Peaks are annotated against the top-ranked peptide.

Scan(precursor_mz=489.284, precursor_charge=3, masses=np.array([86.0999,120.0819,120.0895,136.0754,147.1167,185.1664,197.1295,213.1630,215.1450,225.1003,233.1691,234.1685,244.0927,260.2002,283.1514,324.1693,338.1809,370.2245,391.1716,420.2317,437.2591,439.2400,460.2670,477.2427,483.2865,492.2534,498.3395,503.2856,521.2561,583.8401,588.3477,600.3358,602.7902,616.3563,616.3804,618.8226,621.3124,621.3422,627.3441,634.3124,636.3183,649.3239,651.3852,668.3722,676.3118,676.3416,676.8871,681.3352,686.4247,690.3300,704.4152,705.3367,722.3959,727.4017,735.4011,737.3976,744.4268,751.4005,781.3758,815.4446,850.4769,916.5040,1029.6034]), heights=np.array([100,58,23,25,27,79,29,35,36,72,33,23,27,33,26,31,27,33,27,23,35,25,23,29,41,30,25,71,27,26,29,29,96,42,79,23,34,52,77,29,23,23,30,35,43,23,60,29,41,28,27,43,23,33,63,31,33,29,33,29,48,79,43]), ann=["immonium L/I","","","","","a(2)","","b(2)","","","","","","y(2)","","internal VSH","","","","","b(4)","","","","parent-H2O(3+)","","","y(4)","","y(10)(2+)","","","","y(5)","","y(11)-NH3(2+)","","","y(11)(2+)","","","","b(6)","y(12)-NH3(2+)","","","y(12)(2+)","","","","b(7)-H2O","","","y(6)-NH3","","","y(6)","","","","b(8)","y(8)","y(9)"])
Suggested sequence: LVSHLTAQLNELK
Assignment confidence: confident, 99%
Chemical formula: C65H112N18O20 | Calculated monoisotopic mass: 1464.8300 Da | Bonds covered: 10 of 12 | Protein: Inositol 1,4,5-trisphosphate-gated calcium channel ITPR3 (ITPR3, Q14573) | Measured neutral mass: 1464.830 Da

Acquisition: The sample was prepared from Homo sapiens. Enzyme: trypsin. Source instrument: TripleTOF 5600.